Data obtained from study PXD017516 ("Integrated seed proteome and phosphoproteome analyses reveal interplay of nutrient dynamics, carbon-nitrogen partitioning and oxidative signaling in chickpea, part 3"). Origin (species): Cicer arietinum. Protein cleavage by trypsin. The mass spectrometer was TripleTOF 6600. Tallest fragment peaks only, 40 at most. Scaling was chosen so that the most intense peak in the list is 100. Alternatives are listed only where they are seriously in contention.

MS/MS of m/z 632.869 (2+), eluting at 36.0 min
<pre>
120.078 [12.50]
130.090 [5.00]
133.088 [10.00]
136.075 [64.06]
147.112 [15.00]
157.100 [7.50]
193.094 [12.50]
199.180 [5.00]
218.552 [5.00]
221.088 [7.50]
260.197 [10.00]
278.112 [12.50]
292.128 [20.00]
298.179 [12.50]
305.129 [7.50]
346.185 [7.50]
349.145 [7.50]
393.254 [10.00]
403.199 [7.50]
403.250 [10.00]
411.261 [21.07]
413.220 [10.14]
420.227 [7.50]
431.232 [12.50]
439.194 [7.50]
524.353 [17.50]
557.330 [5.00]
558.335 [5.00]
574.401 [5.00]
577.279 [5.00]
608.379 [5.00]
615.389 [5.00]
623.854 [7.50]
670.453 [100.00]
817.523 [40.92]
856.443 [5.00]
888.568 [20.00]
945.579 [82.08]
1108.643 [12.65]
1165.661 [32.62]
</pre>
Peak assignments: y1 at 147.11 | y2 at 260.20 | y6 at 670.45 | y7 at 817.52 | y8 at 888.57 | y9 at 945.58 | y10 at 1108.64 | y11 at 1165.66 | b2 at 157.10 | b6-H2O at 577.28 | parent-H2O^2 at 623.85 | int. GYG at 278.11 | int. YGA at 292.13 | int. PLS at 298.18 | int. PLSI at 411.26 | Imm-F at 120.08 | Imm-Y at 136.08
Likeliest peptide: VGYGAFPLSIIK - near certain, 99%
Formula: C62H97N13O15 | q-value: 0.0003 | From protein: histidinol-phosphate transaminase (LOC101506392, A0A1S2Z437) | Location: 283-294 | Protein's organism: Cicer arietinum | Order taken from the database: P7-I10